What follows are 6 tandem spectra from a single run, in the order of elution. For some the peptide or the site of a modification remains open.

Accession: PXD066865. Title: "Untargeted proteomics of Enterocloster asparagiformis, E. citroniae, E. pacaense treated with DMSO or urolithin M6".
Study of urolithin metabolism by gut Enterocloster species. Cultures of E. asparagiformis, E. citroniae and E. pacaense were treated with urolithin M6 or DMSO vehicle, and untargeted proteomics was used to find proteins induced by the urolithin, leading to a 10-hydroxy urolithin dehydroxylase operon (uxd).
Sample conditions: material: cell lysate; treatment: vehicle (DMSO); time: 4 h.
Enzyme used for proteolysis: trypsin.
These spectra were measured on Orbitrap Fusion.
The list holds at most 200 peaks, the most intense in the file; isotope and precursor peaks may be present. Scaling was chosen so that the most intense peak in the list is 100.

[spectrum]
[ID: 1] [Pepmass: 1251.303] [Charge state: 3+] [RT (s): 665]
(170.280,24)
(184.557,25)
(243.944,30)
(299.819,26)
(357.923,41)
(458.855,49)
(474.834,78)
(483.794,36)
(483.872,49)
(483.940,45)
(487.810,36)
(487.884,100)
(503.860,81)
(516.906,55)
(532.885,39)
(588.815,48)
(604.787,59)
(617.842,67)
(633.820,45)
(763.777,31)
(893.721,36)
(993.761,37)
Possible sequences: no peptide assigned

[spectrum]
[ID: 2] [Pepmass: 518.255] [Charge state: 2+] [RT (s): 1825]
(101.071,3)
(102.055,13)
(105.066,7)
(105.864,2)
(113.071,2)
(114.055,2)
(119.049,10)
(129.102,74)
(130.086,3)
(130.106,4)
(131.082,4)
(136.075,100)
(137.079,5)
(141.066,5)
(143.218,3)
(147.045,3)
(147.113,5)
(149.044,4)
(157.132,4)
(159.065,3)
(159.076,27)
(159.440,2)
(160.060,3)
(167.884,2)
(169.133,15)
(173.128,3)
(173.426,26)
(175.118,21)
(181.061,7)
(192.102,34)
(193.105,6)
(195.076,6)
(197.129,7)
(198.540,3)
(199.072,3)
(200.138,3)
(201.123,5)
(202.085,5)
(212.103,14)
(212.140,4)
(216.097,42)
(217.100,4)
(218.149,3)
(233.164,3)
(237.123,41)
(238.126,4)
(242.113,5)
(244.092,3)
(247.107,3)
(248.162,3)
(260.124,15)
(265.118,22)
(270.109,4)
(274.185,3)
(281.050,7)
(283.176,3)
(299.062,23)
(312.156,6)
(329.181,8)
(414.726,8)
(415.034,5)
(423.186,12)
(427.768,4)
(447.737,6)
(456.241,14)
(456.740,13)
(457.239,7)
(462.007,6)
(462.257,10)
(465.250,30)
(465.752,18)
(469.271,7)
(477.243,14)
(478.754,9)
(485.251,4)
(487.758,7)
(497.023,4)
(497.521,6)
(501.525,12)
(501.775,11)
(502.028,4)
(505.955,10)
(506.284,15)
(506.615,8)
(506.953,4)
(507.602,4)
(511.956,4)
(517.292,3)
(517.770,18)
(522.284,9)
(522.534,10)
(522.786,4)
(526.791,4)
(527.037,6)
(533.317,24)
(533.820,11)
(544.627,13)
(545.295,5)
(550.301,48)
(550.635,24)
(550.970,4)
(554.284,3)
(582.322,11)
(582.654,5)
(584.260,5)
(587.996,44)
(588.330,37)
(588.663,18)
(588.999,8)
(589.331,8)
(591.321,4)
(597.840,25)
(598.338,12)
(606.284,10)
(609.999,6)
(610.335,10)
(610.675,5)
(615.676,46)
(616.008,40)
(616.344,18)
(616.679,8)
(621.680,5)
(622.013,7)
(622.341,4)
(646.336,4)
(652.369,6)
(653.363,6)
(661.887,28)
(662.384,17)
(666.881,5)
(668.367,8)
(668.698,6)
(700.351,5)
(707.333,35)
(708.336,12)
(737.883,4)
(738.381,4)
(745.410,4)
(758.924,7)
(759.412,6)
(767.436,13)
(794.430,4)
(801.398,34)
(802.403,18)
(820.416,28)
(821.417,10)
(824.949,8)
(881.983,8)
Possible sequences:
1. SQITEGTSGR (confidence 65%)
Ion assignments:
- 101.07: imm Q
- 102.06: imm E
- 175.12: y1
- 199.07: b2-NH3
- 216.10: b2
- 217.10: b2 M+1
- 312.16: b3-NH3
- 329.18: b3
- 477.24: y5
- 606.28: y6
- 707.33: y7
- 708.34: y7 M+1
- 820.42: y8
- 821.42: y8 M+1

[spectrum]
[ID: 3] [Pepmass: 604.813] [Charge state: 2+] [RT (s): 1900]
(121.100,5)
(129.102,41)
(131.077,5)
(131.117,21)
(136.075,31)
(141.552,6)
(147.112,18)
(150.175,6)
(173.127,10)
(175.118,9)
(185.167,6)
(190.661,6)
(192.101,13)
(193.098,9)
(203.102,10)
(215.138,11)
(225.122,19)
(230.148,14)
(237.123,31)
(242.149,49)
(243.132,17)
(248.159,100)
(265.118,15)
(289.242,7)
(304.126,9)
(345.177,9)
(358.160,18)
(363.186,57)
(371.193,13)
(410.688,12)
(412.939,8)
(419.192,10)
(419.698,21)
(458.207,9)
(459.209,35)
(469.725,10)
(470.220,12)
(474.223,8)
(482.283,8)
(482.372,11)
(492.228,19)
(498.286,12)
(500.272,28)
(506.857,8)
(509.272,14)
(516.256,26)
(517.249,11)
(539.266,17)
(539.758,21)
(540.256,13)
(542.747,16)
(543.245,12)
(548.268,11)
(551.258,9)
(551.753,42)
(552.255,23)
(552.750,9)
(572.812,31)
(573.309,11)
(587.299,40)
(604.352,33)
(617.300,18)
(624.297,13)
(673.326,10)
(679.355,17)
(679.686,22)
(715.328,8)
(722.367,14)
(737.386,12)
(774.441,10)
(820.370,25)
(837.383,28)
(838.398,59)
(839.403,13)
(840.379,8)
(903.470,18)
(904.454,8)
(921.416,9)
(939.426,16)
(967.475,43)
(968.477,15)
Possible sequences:
1. LQETIDKM(+15.99)SK (confidence 95%)
Ion assignments:
- 129.10: y1-H2O
- 147.11: y1
- 225.12: b2-NH3
- 242.15: b2
- 371.19: b3
- 509.27: y4
- 539.27: y9-H2O 2+
- 539.76: y9-NH3 2+
- 540.26: y9-NH3 2+ M+1
- 548.27: y9 2+
- 572.81: prec-CH4SO 2+
- 573.31: prec-CH4SO 2+ M+1
- 624.30: y5
- 737.39: y6
- 903.47: y8-CH4SO
- 967.48: y8
- 968.48: y8 M+1

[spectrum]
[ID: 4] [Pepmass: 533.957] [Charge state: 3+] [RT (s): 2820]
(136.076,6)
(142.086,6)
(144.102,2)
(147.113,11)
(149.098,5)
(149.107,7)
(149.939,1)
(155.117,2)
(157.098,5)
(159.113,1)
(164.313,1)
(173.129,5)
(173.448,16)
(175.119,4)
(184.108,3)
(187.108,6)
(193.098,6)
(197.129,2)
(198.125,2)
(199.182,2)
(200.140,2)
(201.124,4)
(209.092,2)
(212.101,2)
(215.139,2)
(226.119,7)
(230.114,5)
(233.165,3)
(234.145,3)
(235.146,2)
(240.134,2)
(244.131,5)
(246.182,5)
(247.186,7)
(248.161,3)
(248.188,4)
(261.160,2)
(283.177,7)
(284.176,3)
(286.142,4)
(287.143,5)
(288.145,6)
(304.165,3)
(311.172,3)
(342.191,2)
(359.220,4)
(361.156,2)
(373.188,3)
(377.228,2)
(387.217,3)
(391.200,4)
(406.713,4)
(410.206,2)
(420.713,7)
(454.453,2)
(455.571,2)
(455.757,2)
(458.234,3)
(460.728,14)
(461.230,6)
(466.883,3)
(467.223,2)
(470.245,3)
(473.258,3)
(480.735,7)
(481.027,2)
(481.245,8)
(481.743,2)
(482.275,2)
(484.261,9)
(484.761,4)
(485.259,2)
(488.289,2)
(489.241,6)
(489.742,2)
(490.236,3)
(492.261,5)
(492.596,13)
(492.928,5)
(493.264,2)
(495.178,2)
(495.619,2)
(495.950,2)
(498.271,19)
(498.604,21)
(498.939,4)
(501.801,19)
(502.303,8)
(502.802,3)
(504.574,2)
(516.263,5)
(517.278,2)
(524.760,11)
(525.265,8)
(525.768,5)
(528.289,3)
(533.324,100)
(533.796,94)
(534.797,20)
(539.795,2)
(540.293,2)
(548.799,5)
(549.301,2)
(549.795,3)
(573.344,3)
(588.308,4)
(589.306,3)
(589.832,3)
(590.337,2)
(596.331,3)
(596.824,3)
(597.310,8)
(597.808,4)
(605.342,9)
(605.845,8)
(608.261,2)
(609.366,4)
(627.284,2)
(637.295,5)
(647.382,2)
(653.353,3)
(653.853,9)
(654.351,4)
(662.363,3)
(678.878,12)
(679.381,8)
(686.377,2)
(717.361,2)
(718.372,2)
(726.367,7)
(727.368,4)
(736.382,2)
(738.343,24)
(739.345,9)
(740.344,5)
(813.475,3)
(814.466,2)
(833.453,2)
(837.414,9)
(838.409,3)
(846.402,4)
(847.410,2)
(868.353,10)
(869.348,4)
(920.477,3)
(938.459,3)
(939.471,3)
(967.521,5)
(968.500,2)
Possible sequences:
1. DKFIIEKPM(+15.99)PTHK (confidence 90%)
Ion assignments:
- 147.11: y1
- 184.11: y3-H2O 2+
- 226.12: b2-H2O
- 244.13: b2
- 284.18: y2
- 373.19: b3-H2O
- 391.20: b3
- 482.28: y4
- 492.26: y8 2+
- 495.62: y12 3+
- 495.95: y12 3+ M+1
- 528.29: prec-NH3 3+
- 539.80: y9-H2O 2+
- 540.29: y9-H2O 2+ M+1
- 548.80: y9 2+
- 549.30: y9 2+ M+1
- 573.34: y10-CH4SO 2+
- 596.33: y10-H2O 2+
- 596.82: y10-NH3 2+
- 605.34: y10 2+
- 605.85: y10 2+ M+1
- 662.36: y6-CH4SO
- 678.88: y11 2+
- 679.38: y11 2+ M+1
- 726.37: y6
- 727.37: y6 M+1

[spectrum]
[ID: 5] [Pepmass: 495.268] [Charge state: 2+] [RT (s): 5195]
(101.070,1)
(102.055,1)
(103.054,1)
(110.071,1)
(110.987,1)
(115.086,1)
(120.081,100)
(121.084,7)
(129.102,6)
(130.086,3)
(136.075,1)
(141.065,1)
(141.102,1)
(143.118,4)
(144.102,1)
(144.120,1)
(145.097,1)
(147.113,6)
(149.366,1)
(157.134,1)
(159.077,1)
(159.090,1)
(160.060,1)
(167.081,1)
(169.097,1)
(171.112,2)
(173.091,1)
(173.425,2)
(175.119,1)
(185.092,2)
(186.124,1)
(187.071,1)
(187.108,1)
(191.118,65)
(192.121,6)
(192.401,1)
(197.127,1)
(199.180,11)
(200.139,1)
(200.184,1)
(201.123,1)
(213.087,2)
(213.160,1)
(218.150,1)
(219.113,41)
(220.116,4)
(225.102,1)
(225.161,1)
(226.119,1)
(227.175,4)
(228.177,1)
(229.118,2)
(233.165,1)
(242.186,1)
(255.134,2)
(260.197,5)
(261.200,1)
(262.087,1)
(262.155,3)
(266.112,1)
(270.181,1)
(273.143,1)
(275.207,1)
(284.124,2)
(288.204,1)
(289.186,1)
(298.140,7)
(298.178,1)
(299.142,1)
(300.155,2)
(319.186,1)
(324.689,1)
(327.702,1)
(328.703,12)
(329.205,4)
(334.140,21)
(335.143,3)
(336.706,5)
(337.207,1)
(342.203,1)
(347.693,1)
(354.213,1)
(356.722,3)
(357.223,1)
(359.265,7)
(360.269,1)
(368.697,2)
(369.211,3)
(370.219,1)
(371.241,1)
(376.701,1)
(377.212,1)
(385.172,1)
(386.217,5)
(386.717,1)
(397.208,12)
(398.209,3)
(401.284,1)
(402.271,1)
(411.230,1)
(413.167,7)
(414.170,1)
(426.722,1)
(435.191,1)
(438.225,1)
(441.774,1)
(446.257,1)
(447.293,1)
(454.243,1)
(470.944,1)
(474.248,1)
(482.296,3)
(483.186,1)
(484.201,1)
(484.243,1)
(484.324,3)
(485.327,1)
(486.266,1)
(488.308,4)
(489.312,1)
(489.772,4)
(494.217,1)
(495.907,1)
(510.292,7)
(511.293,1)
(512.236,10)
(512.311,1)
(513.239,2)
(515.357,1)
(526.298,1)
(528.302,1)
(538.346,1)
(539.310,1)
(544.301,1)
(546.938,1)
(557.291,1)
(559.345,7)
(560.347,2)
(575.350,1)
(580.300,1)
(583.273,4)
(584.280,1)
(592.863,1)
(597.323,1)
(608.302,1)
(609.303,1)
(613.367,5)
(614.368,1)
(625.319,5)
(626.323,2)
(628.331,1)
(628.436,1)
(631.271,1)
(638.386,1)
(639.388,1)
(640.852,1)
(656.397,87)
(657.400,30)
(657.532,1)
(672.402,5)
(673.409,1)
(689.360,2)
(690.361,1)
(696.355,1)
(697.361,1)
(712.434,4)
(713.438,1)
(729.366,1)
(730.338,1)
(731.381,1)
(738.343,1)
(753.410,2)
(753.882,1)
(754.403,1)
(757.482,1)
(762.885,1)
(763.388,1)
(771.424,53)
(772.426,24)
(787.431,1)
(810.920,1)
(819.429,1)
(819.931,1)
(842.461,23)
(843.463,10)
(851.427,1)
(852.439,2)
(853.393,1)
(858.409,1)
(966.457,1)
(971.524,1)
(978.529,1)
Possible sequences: no confident match

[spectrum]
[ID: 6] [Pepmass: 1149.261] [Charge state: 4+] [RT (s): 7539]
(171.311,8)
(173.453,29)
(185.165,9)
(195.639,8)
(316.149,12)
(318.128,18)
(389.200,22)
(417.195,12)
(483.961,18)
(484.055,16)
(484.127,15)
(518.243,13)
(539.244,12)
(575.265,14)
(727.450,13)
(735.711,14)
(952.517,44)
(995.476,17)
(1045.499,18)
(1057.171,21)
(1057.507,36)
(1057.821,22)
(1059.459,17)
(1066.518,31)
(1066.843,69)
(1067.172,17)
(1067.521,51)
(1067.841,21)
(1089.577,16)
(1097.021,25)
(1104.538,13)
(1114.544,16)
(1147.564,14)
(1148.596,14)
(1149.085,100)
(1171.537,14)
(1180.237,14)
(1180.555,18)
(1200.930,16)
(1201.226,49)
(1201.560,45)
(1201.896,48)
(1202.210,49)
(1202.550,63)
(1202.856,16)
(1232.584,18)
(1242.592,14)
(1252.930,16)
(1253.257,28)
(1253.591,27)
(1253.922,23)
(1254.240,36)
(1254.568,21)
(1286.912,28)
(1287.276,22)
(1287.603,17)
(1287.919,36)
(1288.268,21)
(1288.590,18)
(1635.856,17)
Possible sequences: unidentified